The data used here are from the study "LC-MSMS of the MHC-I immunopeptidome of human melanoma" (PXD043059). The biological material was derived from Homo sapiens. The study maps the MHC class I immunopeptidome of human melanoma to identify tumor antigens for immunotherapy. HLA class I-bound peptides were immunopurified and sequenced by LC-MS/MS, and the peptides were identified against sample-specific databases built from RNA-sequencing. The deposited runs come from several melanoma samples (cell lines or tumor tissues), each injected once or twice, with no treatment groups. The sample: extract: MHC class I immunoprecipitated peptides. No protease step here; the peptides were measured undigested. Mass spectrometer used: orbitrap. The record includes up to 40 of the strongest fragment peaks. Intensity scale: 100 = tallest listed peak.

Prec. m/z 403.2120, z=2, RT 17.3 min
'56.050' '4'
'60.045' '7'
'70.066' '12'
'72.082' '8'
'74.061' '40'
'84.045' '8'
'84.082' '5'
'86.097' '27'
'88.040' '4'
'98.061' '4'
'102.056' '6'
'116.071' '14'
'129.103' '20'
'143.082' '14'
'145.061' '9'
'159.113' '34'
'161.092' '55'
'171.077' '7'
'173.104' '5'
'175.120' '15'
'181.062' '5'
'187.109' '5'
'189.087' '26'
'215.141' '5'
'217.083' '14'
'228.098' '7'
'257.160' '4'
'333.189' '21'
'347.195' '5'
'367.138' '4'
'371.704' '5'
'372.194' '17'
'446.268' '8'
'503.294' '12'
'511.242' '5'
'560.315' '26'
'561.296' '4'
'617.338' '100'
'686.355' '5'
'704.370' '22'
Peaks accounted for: [(175.120, "y1 +R"), (333.189, "y3 +SA"), (503.294, "y5 +GI"), (560.315, "y6 +G"), (617.338, "y7 +G"), (704.370, "y8 +S"), (189.087, "b2 +TS"), (686.355, "y8-H2O"), (171.077, "b2-H2O"), (228.098, "b3-H2O"), (74.061, "a1"), (161.092, "a2"), (145.061, "internal SG"), (60.045, "S immonium"), (86.097, "L/I immonium")]
Best hit: TSGGGISAR (confident)
Modified residues: none
Precursor error: +0.6 ppm
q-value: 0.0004
Taxon: Homo sapiens
Order not fixed by the main ion series: G5-I6, S7-A8